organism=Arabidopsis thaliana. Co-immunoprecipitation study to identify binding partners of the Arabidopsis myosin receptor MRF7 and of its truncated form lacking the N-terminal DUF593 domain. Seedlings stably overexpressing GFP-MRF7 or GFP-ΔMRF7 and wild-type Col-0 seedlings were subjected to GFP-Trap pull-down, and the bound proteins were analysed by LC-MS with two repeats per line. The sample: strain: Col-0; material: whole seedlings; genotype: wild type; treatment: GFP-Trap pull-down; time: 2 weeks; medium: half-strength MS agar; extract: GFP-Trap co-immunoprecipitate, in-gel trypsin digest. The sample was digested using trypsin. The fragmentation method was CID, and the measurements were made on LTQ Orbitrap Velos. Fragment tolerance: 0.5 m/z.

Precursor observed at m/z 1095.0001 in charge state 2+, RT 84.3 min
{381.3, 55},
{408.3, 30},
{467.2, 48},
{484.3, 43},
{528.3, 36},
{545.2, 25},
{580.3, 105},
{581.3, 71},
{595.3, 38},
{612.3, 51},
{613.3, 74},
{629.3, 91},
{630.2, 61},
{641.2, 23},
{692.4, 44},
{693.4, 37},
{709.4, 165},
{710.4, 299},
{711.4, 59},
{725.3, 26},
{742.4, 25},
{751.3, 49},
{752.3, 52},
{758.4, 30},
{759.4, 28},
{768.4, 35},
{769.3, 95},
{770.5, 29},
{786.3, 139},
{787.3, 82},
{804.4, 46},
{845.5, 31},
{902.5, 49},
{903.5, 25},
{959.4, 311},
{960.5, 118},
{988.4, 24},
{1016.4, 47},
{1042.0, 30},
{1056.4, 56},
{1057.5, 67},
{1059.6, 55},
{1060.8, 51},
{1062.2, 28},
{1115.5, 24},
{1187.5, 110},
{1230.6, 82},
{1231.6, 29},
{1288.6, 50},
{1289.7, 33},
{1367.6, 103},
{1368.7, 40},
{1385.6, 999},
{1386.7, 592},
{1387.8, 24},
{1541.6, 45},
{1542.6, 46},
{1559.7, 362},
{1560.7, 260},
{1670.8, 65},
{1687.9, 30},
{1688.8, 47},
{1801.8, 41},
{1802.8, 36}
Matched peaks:
381.3 y3 +SFK
528.3 y4 +F
629.3 y5 +T
758.4 y6 +E
845.5 y7 +S
902.5 y8 +G
959.4 y9 +G
1187.5 y11 +ID
1288.6 y12 +T
1385.6 y13 +P
1559.7 y14 +C(+71.04)
1687.9 y15 +Q
1801.8 y16 +N
630.2 b7
804.4 b8 +C(+71.04)
1115.5 b11 +PTI
1230.6 b12 +D
1056.4 y10-H2O
1367.6 y13-H2O
1541.6 y14-H2O
1670.8 y15-NH3
484.3 b6-H2O
613.3 b7-NH3
786.3 b8-H2O
903.5 y8 M+1
960.5 y9 M+1
1231.6 b12 M+1
1289.7 y12 M+1
1368.7 y13-H2O M+1
1386.7 y13 M+1
1802.8 y16 M+1
First choice: GTGTANQC(+71.04)PTIDGGSETFSFK, probability 90%
Theoretical neutral mass: 2187.9743 Da; Mass error: +5.2 ppm; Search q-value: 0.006